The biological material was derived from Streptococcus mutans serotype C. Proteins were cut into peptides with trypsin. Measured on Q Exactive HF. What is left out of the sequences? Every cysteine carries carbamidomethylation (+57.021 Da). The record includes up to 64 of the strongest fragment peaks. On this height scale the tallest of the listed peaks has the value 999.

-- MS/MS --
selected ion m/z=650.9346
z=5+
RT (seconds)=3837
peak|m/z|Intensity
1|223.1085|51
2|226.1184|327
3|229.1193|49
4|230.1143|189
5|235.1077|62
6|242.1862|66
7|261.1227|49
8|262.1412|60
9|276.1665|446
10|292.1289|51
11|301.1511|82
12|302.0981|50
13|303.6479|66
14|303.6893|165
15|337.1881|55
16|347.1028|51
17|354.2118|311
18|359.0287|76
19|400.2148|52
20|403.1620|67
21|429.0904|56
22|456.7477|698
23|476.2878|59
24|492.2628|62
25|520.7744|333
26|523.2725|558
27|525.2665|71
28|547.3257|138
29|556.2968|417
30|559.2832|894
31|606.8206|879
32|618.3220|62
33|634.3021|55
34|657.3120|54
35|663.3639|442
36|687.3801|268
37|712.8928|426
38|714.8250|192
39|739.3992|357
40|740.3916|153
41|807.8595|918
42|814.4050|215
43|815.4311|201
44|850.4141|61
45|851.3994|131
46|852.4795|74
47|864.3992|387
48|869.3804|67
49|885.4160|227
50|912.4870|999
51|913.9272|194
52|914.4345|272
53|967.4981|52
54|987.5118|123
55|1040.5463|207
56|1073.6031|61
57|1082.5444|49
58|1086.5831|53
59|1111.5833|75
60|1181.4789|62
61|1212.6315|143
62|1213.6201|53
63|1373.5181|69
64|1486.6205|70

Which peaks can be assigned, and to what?
223.1085 y4-NH3^2; 226.1184 int(PQ); 229.1193 int(DL); 230.1143 int(TAG); 235.1077 int(YA); 242.1862 b2; 276.1665 y2; 301.1511 int(TAGA); 347.1028 int(DCA); 354.2118 int(PQK); 456.7477 y8^2; 476.2878 b4; 492.2628 y9^2; 520.7744 y10^2; 547.3257 b5; 556.2968 y11^2; 559.2832 y5; 606.8206 y12^2; 657.3120 b11^2; 663.3639 y13^2; 687.3801 y6; 712.8928 y14^2; 714.8250 b12^2; 807.8595 b14^2; 815.4311 y7; 864.3992 b15^2; 912.4870 y8; 913.9272 b16^2; 914.4345 b16^2 isotope; 1040.5463 y10; 1082.5444 b9; 1111.5833 y11; 1212.6315 y12

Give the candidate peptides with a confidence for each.
* KIYAAKYEDCADADLVVITAGAPQKPGETR, probability 0.99
Likely interfering peptide: EGDFITIQSYK (2+), giving 302.0981 b3; 525.2665 y4; 739.3992 y6; 852.4795 y7